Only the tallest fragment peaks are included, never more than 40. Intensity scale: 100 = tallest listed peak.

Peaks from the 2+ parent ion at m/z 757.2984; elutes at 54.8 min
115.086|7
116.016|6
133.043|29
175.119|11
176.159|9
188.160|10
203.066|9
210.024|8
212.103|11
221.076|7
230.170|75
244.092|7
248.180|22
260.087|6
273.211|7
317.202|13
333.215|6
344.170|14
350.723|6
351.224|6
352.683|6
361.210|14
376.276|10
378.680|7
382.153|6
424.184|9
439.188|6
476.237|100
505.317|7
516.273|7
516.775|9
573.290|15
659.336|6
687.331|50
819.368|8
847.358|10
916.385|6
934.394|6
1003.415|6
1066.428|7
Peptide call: [TMT6plex]-MDPNC[Carbamidomethyl]SC[Carbamidomethyl]AAGDS
Chance of being right: 0.99
Mods: a TMT 6/10/11-plex tag on the N-terminus, carbamidomethylation on C5 and carbamidomethylation on C7; Cleavages seen: 7 of 11; From protein: Metallothionein-2 (MT2A, P02795); Neutral mass: 1512.582 Da; Order not fixed by the main ion series: C7-G10, D11-S12
Peak assignments:
| m/z | ion |
|---|---|
| 221.076 | y2 +DS |
| 361.210 | b1 +[TMT6plex]-M |
| 476.237 | b2 +D |
| 573.290 | b3 +P |
| 687.331 | b4 +N |
| 847.358 | b5 +C[Carbamidomethyl] |
| 934.394 | b6 +S |
| 203.066 | y2-H2O |
| 260.087 | y3-H2O |
| 916.385 | b6-H2O |
| 333.215 | a1 |
| 659.336 | a4 |
| 819.368 | a5 |
| 212.103 | int. PN |
| 244.092 | int. AGD |
| 133.043 | imm C(cam) |
| 230.170 | tag ion |

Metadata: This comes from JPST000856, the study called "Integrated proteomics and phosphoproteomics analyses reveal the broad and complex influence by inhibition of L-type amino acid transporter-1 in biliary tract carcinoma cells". The sample analysed here came from Homo sapiens. Four biliary tract cancer cell lines were treated with the LAT1-specific inhibitor JPH203 to examine changes in protein expression and phosphorylation signalling. Treated and control samples of each cell line were labelled with tandem mass tags and analysed as whole proteome and as IMAC-enriched phosphoproteome, each labelled set split into several fractions. Sample conditions: strain: KKU-213; material: biliary tract cancer cells; extract: whole proteome. Enzymatic digestion was performed using trypsin. Spectrometer: Q Exactive.